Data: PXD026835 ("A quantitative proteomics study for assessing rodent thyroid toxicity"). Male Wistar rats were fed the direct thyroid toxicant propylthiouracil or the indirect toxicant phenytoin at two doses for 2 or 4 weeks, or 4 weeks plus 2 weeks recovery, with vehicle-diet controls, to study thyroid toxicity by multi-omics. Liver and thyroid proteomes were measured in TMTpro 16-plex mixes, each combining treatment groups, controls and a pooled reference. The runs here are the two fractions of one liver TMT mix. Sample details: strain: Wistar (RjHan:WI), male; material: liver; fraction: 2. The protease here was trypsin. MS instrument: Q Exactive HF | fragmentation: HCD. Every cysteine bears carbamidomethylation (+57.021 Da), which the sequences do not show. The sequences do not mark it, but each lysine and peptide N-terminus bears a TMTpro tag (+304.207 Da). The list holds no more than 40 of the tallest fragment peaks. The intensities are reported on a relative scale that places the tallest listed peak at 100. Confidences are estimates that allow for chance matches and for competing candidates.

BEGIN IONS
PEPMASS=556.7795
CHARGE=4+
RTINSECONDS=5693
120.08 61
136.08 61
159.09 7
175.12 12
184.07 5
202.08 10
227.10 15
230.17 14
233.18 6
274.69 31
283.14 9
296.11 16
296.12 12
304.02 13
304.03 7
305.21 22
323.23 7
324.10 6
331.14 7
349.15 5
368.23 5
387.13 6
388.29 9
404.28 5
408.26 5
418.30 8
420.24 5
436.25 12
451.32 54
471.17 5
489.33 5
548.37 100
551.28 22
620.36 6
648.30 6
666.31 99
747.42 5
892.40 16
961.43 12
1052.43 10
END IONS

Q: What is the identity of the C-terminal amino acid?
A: It is lysine (K).

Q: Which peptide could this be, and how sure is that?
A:
1. MDDPECYFNSLPK - firm

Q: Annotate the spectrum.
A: immonium F 120.08; immonium Y 136.08; NS-18 internal 184.07; NS internal 202.08; PE internal 227.10; y2^2 274.69; CY-28 internal 296.11; cleaved tag 305.21; CY internal 324.10; FNS-18 internal 331.14; FNS internal 349.15; PEC internal 387.13; a1 408.26; b1 436.25; y1 451.32; CYF internal 471.17; y2 548.37; b2 551.28; b3-18 648.30; b3 666.31; b5 892.40; b6 1052.43

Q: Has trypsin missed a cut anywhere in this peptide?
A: Missed cleavages: none.

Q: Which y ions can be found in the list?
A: y1 and y2.

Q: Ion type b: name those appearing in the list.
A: b1, b2, b3, b5 and b6.